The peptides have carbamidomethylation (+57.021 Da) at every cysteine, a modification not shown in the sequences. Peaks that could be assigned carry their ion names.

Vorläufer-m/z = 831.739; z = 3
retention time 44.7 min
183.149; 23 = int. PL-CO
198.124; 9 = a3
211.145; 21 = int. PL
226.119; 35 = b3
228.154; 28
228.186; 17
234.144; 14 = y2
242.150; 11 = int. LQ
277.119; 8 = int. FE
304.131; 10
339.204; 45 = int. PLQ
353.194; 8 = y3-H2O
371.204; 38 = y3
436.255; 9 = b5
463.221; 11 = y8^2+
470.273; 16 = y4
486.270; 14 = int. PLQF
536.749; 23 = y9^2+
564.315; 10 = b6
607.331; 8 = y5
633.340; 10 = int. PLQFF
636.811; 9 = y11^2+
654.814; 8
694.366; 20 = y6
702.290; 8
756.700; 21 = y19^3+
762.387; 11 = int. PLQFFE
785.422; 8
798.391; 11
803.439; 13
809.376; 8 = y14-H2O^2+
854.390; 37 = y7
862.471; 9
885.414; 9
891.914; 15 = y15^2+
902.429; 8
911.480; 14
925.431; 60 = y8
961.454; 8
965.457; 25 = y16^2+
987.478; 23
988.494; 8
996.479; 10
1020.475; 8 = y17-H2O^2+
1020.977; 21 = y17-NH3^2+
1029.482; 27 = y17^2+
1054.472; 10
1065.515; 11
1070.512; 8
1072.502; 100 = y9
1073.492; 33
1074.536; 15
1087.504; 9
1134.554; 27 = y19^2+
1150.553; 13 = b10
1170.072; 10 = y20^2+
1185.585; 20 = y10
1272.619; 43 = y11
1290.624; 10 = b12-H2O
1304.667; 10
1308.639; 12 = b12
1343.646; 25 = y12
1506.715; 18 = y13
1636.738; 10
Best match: GPAPLQFFEYASIFACSHVHSK, almost certain
Modified residues: only the fixed ones; Share of listed intensity explained: 74%; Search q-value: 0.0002; Species: Equus caballus; Observed mass: 2492.195 Da; Stretches of unproven order: G1-P2, P4-L5, F8-E9, S21-K22

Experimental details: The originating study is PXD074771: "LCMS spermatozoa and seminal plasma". The sample comes from Equus caballus. Experimental condition: material: spermatozoa (semen pellet). Digested with trypsin. Instrument: Q Exactive HF (fragmentation by HCD).